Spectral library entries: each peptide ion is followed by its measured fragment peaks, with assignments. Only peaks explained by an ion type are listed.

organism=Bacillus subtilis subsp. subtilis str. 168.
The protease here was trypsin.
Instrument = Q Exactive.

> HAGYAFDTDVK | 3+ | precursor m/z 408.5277
110.072 14.5 (imm H)
120.082 100.0 (imm F)
129.103 8.8 (y1-H2O)
136.076 6.5 (imm Y)
147.113 18.8 (y1)
209.104 15.9 (b2)
217.083 2.8 (DT internal)
246.184 23.4 (y2)
248.115 5.1 (b3-H2O)
266.125 8.1 (b3)
314.100 7.2 (DTD-H2O internal)
332.111 6.8 (DTD internal)
401.194 11.5 (a4)
429.191 23.9 (b4)
462.256 10.4 (y4)
472.230 12.3 (a5)
500.227 22.5 (b5)
577.284 14.5 (y5)
Assignment confidence: 99%

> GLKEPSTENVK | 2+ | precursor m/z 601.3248
129.103 100.0 (y1-H2O)
143.119 13.6 (a2)
147.114 9.9 (y1)
171.114 2.8 (b2)
246.182 2.1 (y2)
299.210 5.3 (b3)
360.225 3.7 (y3)
410.243 7.5 (b4-H2O)
428.254 25.3 (b4)
516.274 5.6 (y9++)
529.232 3.1 (PSTEN internal)
756.399 2.2 (y7-H2O)
774.404 61.7 (y7)
885.439 6.6 (y8-H2O)
903.454 12.6 (y8)
Assignment confidence: 99%

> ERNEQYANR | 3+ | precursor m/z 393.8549
101.072 8.3 (imm Q)
102.056 14.1 (a1)
112.088 2.8 (imm R-NH3)
136.076 68.1 (imm Y)
158.092 5.6 (y1-NH3)
175.119 26.1 (y1)
186.088 3.5 (AN internal)
268.141 6.8 (b2-H2O)
269.124 4.8 (b2-NH3)
272.135 16.2 (y2-NH3)
286.152 6.1 (b2)
289.162 32.3 (y2)
343.172 8.9 (y3-NH3)
360.199 100.0 (y3)
372.201 4.3 (a3)
382.184 22.5 (b3-H2O)
400.195 9.8 (b3)
501.243 8.4 (a4)
506.237 3.0 (y4-NH3)
511.226 20.1 (b4-H2O)
523.263 63.3 (y4)
528.253 10.8 (RNEQ internal)
529.238 24.7 (b4)
634.296 10.0 (y5-NH3)
639.286 3.8 (b5-H2O)
657.295 19.4 (b5)
Assignment confidence: 99%